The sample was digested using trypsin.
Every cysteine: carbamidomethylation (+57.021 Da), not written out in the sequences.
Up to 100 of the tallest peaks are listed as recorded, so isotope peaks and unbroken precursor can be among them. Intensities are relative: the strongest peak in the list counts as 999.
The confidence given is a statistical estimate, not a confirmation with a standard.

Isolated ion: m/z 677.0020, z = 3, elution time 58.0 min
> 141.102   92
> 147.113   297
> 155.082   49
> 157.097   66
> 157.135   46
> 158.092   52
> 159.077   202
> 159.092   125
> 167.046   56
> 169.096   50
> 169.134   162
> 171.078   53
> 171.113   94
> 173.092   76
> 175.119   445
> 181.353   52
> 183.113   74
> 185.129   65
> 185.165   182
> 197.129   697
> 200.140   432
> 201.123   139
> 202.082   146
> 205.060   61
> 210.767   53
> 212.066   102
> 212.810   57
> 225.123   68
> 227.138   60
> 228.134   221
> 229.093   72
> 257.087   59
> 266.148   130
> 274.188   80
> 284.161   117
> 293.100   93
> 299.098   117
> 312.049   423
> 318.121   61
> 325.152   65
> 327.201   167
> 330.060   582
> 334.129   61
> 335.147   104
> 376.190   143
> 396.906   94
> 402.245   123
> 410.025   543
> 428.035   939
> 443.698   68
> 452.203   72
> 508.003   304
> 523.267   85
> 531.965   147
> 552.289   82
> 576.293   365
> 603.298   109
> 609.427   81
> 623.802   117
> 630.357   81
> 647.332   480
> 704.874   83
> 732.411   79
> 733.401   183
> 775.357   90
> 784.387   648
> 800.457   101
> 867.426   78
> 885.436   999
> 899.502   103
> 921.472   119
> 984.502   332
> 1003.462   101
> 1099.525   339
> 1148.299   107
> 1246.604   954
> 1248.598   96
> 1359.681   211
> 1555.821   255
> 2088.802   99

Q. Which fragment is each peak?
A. y_7 at 885.436, y_10 at 1246.604, y_6 at 784.387, y_5 at 647.332, y_1 at 175.119, y_4 at 576.293, y_9 at 1099.525, y_8 at 984.502, y_13 at 1555.821, y_11 at 1359.681, b_2 at 159.077, internal SPV-H2O at 266.148, y_10++ at 623.802, internal SPV at 284.161, y_2 at 335.147, y_7-H2O at 867.426, y_2-NH3 at 318.121, y_1-NH3 at 158.092

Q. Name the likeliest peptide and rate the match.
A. {"ASNNSPVIFDVTHALQCR": "99%"}